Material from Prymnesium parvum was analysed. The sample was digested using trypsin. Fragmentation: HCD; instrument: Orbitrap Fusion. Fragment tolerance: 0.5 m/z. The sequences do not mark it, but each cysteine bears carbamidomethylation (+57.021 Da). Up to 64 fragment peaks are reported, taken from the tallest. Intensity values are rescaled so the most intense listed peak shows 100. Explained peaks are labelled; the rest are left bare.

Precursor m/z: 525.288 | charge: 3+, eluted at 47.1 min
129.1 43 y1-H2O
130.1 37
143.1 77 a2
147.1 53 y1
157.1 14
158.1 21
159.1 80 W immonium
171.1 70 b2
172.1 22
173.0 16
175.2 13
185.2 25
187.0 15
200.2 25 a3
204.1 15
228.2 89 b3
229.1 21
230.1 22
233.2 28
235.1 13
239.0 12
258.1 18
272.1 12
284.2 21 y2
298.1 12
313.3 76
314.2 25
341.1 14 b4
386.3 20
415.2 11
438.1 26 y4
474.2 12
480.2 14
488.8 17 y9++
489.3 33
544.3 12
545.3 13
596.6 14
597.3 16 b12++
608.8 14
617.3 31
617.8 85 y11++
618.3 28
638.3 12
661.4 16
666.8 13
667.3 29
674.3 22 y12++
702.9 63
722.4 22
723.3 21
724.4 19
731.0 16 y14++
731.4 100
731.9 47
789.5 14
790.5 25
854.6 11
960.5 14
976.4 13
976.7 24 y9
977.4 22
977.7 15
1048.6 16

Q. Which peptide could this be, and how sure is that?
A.
  LGGIWAPRPSTGPHK 0.99

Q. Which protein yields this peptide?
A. 40S ribosomal protein S4 (AB1Y20_009861, A0AB34K5G3), residues 23 to 37.

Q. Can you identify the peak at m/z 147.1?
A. You are looking at y1 at m/z 147.1, which corresponds to the last residue (K), charge 1+.